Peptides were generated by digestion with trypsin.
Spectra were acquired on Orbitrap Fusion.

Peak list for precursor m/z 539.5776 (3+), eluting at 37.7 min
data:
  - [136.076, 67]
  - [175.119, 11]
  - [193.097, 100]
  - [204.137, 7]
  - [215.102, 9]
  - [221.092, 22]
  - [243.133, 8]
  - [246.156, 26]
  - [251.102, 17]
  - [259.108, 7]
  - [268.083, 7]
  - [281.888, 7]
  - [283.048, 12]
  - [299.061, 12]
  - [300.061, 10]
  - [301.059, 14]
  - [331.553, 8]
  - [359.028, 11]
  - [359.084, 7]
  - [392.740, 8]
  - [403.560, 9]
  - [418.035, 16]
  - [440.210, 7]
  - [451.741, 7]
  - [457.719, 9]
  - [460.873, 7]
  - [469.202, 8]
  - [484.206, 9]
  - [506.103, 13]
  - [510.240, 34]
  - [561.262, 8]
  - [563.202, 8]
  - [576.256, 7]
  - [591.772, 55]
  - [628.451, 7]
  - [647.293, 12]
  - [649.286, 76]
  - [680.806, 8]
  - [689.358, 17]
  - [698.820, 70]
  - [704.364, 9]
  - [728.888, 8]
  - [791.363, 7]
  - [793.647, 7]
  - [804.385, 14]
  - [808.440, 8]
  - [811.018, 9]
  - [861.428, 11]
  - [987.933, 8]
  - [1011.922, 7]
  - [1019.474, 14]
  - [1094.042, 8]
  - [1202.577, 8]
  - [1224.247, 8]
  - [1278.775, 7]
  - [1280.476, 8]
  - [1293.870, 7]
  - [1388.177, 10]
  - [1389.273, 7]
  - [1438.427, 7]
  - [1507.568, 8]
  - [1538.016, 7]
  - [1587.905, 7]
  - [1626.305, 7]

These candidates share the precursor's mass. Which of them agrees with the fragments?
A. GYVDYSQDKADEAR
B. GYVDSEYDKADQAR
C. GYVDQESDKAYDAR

A

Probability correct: 0.99
Explained peaks: 136.08 -> imm Y, 175.12 -> y1, 193.10 -> a2, 215.10 -> int VD, 221.09 -> b2, 246.16 -> y2, 251.10 -> int YS, 457.72 -> y8-18(2+), 510.24 -> y9(2+), 561.26 -> y5, 591.77 -> y10(2+), 649.29 -> y11(2+), 689.36 -> y6, 698.82 -> y12(2+), 804.39 -> y7, 1019.47 -> y9